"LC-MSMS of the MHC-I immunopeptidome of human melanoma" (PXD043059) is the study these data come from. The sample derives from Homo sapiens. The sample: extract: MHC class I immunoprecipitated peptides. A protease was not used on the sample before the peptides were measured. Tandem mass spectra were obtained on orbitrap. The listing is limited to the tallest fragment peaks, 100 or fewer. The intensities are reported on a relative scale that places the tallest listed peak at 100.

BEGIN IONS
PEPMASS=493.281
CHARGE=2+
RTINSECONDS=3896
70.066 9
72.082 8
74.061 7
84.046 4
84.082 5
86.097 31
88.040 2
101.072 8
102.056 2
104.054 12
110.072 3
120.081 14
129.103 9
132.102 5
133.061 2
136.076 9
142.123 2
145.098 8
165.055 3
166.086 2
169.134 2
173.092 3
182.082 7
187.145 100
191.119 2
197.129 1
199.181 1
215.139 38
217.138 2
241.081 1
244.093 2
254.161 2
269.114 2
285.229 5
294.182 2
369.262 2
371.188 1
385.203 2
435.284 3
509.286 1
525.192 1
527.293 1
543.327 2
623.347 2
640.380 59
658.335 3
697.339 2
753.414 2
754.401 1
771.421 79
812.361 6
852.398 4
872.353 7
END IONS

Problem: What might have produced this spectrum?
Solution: TIMPRGPTL
Estimated probability: 0.99

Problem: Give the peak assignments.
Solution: [(70.066, "P immonium"), (74.061, "a1"), (86.097, "L/I immonium"), (104.054, "M immonium"), (132.102, "y1"), (187.145, "a2"), (197.129, "b2-H2O"), (215.139, "b2"), (254.161, "int PR"), (385.203, "int MPR"), (509.286, "int PRGPT"), (543.327, "y5"), (623.347, "y6-NH3"), (640.380, "y6"), (753.414, "b7"), (754.401, "y7-NH3"), (771.421, "y7")]